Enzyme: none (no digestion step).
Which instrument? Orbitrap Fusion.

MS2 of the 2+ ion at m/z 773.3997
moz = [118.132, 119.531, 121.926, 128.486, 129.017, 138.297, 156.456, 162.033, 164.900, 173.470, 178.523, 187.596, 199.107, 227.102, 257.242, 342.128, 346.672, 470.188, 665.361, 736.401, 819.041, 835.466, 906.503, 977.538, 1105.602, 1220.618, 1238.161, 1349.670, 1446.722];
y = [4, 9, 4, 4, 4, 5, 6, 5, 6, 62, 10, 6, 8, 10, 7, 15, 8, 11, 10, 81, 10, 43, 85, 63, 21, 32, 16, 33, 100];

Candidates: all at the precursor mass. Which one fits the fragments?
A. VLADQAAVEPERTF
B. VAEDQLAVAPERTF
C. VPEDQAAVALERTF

C fits best.

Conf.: 0.99
Fragment annotation:
199.107: internal PE-CO
227.102: internal PE
342.128: internal PED
470.188: internal PEDQ
665.361: y5
736.401: y6
835.466: y7
906.503: y8
977.538: y9
1105.602: y10
1220.618: y11
1349.670: y12
1446.722: y13